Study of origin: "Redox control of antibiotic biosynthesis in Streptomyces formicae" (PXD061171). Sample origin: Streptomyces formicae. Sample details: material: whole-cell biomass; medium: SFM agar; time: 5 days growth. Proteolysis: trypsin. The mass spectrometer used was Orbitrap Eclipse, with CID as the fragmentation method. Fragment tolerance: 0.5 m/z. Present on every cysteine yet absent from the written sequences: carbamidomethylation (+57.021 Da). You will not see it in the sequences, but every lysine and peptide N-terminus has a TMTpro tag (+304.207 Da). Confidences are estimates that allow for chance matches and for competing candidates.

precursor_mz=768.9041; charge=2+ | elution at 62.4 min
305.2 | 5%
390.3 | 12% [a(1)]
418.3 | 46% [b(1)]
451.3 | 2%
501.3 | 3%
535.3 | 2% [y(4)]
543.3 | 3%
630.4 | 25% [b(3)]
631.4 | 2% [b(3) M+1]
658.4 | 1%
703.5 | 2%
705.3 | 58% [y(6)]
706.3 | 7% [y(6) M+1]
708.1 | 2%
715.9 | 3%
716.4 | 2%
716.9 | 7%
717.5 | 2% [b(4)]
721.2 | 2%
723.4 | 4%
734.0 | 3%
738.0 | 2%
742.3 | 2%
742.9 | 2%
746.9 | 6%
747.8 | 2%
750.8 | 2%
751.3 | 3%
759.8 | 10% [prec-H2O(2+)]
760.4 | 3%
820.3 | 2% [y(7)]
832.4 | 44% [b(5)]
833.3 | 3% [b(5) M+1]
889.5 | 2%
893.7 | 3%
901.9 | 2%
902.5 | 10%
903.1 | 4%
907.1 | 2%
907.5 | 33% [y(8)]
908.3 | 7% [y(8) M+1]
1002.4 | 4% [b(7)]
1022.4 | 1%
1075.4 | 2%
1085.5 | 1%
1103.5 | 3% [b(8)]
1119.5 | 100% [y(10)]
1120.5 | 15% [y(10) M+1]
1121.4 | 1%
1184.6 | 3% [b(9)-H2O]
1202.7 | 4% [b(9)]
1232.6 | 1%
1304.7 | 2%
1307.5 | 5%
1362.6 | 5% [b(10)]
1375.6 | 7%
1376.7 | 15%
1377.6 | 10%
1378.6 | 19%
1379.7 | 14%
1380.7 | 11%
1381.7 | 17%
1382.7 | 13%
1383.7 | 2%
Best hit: LPDSDGITVCR (prob. 99%)
Formula: C58[13C]7H110N16[15N]2O22S
Theoretical neutral mass: 1535.7938 Da
Backbone bonds with an ion: 8 of 10
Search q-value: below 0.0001
Observed mass: 1535.794 Da
Residues whose order the peaks leave open: P2-D3, G6-I7